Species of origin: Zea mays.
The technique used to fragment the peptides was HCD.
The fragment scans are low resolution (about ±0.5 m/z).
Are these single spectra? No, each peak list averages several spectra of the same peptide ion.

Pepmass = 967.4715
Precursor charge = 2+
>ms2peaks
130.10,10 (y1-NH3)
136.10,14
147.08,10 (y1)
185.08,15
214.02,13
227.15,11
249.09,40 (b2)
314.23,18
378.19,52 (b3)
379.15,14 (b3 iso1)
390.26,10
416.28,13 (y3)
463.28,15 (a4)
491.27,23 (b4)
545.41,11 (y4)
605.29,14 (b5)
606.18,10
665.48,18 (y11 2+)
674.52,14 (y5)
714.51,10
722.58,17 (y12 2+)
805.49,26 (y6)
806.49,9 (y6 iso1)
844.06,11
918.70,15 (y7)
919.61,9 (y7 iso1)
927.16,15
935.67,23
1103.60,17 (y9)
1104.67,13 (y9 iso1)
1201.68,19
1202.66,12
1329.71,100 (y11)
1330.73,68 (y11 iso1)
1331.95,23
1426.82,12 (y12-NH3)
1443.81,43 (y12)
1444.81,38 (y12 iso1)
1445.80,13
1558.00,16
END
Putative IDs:
1. TM[+15.9949]EINPENAIMEELRK: 0.99
Mods: oxidation on M2
Formula: C80H136N22O29S2
Calculated mass: 1932.9285 Da
Matched intensity: 72%
Bond coverage: 11 of 15